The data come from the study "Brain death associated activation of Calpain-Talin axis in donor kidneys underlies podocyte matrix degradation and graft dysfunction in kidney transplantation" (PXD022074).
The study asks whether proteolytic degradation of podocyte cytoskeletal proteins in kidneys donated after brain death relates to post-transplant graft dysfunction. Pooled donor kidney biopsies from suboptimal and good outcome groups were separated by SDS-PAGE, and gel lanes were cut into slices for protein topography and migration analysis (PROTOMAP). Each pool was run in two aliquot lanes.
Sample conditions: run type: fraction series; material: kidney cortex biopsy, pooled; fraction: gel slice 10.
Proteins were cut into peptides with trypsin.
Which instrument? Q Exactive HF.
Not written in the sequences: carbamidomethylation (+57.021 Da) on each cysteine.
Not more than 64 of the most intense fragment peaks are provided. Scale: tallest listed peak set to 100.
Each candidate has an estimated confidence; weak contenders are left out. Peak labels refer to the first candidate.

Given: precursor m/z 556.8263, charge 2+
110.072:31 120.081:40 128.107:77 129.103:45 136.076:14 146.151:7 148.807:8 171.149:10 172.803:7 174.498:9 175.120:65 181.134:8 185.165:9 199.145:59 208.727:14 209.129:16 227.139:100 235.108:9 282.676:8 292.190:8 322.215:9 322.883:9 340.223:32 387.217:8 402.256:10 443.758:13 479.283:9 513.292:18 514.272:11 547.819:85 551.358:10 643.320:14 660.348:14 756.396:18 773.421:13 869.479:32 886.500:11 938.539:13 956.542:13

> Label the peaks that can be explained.
- 175.120: y1+
- 402.256: y3+
- 660.348: y5+
- 773.421: y6+
- 387.217: y6++
- 886.500: y7+
- 443.758: y7++
- 479.283: y8++
- 227.139: b2+
- 340.223: b3+
- 938.539: b8+
- 513.292: y4-H2O+
- 514.272: y4-NH3+
- 643.320: y5-NH3+
- 756.396: y6-NH3+
- 869.479: y7-NH3+
- 209.129: b2-H2O+
- 322.215: b3-H2O+
- 128.107: a1+
- 199.145: a2+
- 547.819: precursor-H2O++

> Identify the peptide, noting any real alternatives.
(ac)-IALLEEARR
Match confidence: 85%
Runners-up: anything else, probability 15%

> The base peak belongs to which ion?
You are looking at b2+ at m/z 227.139, which corresponds to the first 2 residues (IA), charge 1+.

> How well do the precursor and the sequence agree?
The m/z calculates to 556.8248, so the error is +2.8 ppm.

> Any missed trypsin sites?
Missed cleavage count: 1; located after R8.

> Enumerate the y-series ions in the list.
y1, y3, y5, y6, y7 and y8.